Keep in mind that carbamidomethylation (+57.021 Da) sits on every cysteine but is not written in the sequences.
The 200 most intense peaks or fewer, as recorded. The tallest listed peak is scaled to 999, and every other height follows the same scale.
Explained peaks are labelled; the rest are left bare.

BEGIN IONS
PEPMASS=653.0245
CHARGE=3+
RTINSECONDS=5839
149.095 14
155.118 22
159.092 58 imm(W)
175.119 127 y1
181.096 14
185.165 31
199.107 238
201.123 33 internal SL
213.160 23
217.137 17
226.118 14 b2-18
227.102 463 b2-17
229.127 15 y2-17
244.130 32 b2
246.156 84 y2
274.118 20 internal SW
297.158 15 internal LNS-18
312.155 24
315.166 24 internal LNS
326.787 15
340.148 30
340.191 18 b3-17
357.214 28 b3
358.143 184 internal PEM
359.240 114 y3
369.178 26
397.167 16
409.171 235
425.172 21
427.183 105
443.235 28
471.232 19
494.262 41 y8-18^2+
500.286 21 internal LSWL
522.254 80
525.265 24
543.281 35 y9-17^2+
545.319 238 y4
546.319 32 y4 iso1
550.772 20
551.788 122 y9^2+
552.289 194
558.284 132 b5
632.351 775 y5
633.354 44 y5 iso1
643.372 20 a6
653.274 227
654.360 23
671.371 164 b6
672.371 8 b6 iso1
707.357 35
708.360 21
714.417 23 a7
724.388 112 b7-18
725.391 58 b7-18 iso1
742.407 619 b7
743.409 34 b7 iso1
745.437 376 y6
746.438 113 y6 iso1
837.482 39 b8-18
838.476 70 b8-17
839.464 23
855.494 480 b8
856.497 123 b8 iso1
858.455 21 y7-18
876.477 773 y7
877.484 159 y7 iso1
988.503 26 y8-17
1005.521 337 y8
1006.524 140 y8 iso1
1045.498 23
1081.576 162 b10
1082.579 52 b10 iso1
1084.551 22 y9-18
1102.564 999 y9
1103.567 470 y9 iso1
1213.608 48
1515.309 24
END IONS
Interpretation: KDLNSLAIPEMLSWLAR
Estimated confidence: high
Theoretical neutral mass: 1956.0503 Da
Matched intensity: 83%
Protein match: Folylpoly-gamma-glutamate synthetase (SMACR_01580, A0A8S8ZZ84)
Protein positions: 47-63
Measured neutral mass: 1956.052 Da
Order taken from the database: K1-D2, N4-S5

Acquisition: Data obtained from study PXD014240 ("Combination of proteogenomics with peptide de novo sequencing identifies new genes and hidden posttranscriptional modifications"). Species of origin: Sordaria macrospora. Recorded for this sample: strain: R19027 (wild type); genotype: wild type; genome: PRJNA391581; material: mycelium; time: 7 days; medium: BMM liquid medium; method: trypsin digestion, pH 8. Protein cleavage by trypsin.